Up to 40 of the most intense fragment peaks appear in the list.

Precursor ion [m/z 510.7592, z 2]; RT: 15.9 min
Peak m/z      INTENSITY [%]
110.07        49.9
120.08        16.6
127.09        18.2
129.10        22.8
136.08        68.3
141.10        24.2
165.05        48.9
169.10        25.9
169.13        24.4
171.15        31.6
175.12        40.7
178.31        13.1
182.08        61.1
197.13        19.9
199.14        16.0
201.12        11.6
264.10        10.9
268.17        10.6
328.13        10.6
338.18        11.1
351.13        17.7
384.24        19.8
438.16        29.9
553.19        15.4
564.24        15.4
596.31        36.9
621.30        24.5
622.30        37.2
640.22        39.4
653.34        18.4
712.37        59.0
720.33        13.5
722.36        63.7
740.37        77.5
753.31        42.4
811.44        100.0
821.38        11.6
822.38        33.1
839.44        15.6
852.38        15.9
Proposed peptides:
#1 VQRPDGSVY 0.99
Calculated monoisotopic mass: 1019.5036 Da
Share of listed intensity explained: 43%
Protein match: Calponin-homology (CH) domain-containing protein (O3P69_019218, A0AAW0SWZ8)
Residues: 866-874
Species: Scylla paramamosain
Peptide ends: one end was not made by the enzyme
Order not shown by the fragments: V1-R3, P4-D5
Labelled peaks:
y(1) 182.08
b(3) 384.24
b(5) 596.31
b(6) 653.34
b(7) 740.37
b(8) 839.44
b(7)-H2O 722.36
a(7) 712.37
a(8) 811.44
immonium Y 136.08

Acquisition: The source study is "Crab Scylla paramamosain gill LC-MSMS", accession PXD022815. Organism(s): Scylla paramamosain. Cleaved with trypsin. Fragmentation was carried out by HCD, with Orbitrap Fusion Lumos as the instrument.